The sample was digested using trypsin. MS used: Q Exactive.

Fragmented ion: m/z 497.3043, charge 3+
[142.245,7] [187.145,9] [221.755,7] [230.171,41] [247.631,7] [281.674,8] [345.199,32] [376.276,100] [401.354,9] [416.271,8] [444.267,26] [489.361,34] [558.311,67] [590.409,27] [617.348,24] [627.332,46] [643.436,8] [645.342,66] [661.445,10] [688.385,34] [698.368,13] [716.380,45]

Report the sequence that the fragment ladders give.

With m/z 497.3043 and charge 3+, the precursor has a neutral mass of 1488.891 Da.

With water plus a proton (19.018) as the starting point, the y ladder from the C-terminus reads:
y1 376.276: +357.258 = K(+229.16)
y2 489.361: +113.085 = L/I
y3 590.409: +101.048 = T
y4 661.445: +71.036 = A
Subtract the last y ion from the whole peptide (MH+): 828.45 = a gap, not read here

b series, read from the N-terminus, beginning at a proton (1.007):
b1 345.199: +344.192 = D with the terminal +229.16
b2 444.267: +99.068 = V
b3 558.311: +114.044 = N
b4 645.342: +87.031 = S
b5 716.380: +71.038 = A

Given the precursor mass, the b ion at 716.380 and the y ion at 661.445 break bonds that are 113.08 apart: L/I

matched_peptide = (+229.16)-DVNSAIATIK(+229.16); calculated_mass = 1488.892 Da. Note that the steps do not separate L from I.

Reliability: 0.99
Explained peaks: 376.276 -> y1 | 489.361 -> y2 | 590.409 -> y3 | 661.445 -> y4 | 345.199 -> b1 | 444.267 -> b2 | 558.311 -> b3 | 645.342 -> b4 | 716.380 -> b5 | 643.436 -> y4-H2O | 627.332 -> b4-H2O | 698.368 -> b5-H2O | 416.271 -> a2 | 617.348 -> a4 | 688.385 -> a5 | 230.171 -> cleaved tag